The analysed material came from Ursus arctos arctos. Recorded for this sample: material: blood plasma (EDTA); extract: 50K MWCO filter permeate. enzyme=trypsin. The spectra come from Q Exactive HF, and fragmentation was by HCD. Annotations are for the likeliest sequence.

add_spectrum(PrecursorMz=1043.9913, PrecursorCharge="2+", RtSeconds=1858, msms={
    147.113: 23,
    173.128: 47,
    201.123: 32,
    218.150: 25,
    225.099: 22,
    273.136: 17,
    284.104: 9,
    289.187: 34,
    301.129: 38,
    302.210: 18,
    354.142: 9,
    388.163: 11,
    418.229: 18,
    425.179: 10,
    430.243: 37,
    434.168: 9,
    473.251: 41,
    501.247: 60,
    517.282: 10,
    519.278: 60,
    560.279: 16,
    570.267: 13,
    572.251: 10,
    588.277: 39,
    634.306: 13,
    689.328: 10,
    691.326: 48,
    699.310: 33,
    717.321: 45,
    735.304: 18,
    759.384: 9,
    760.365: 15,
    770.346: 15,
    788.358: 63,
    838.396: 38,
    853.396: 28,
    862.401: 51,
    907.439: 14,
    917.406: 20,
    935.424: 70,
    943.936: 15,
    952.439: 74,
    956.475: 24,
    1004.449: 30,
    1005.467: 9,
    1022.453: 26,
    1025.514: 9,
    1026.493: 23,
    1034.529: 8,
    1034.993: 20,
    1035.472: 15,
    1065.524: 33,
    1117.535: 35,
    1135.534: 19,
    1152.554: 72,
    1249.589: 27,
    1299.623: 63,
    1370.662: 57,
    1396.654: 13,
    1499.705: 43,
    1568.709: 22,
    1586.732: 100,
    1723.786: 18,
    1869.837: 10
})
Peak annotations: 147.113 = y1, 218.150 = y2, 289.187 = y3, 418.229 = y4, 519.278 = y5, 634.306 = y6, 691.326 = y7, 838.396 = y8, 952.439 = y9, 1065.524 = y10, 1152.554 = y11, 1299.623 = y12, 1370.662 = y13, 1499.705 = y14, 1586.732 = y15, 1723.786 = y16, 862.401 = y16 2+, 943.936 = y17 2+, 201.123 = b2, 501.247 = b4, 588.277 = b5, 717.321 = b6, 788.358 = b7, 935.424 = b8, 1022.453 = b9, 1135.534 = b10, 1249.589 = b11, 1396.654 = b12, 1568.709 = b14, 1869.837 = b17, 853.396 = y16-H2O 2+, 570.267 = b5-H2O, 699.310 = b6-H2O, 770.346 = b7-H2O, 1004.449 = b9-H2O, 1117.535 = b10-H2O, 173.128 = a2, 473.251 = a4, 560.279 = a5, 689.328 = a6, 760.365 = a7, 1034.993 = parent-H2O 2+, 1035.472 = parent-NH3 2+, 225.099 = int HS, 273.136 = int YH-CO, 301.129 = int YH, 354.142 = int HSE, 388.163 = int YHS, 425.179 = int HSEA, 434.168 = int NFGD
Putative peptide: SLYHSEAFSINFGDTEAAK [confident, 99%]
Molecular formula: C93H135N23O32
Mass error: +1.8 ppm
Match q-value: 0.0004
Neutral mass: 2085.968 Da